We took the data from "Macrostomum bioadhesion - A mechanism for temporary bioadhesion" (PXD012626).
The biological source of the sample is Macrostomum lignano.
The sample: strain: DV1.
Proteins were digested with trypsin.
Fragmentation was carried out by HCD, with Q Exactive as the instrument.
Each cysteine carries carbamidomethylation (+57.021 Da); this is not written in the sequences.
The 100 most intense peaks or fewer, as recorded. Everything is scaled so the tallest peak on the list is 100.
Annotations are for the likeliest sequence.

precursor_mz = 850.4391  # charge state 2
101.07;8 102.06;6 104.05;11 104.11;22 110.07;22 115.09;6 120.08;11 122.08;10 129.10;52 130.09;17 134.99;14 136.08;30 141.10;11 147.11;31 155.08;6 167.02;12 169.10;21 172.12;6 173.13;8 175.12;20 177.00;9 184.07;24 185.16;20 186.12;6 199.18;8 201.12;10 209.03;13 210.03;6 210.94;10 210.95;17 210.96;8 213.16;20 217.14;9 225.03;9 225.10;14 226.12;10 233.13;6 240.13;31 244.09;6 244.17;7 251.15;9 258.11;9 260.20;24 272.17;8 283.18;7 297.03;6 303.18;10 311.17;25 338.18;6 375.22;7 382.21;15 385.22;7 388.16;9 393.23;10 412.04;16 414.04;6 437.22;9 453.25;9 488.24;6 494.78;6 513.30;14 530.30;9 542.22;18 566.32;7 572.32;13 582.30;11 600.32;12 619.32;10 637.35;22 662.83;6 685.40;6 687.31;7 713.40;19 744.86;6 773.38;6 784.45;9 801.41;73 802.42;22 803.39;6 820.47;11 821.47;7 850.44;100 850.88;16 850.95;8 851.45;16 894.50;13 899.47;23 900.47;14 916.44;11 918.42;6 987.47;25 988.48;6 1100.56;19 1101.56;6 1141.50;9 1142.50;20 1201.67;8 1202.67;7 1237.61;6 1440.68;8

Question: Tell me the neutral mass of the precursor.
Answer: 1698.864 Da = 2 × (m/z − 1.00728).

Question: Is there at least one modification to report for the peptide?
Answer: No, nothing to report.

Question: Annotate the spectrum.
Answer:
101.07	imm Q
110.07	imm H
129.10	y1-18
130.09	y1-17
136.08	imm Y
147.11	y1
185.16	a2
213.16	b2
260.20	y2
338.18	internal SHL
375.22	y3
388.16	internal YSH
437.22	internal HLAD
542.22	internal PSNQD
572.32	a5
582.30	b5-18
600.32	b5
619.32	y11^2
662.83	y12^2
685.40	a6
713.40	b6
801.41	y7
802.42	y7 isotope
850.44	parent^2
850.95	parent^2 isotope
851.45	parent^2 2nd isotope
899.47	b8
900.47	b8 isotope
916.44	y8
987.47	y9
988.48	y9 isotope
1100.56	y10
1101.56	y10 isotope
1237.61	y11
1440.68	b13

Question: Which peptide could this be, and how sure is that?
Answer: VLYSHLADPSNQDIK [0.99]

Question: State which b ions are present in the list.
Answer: b2, b5, b6, b8 and b13.

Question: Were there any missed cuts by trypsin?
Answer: Zero missed sites.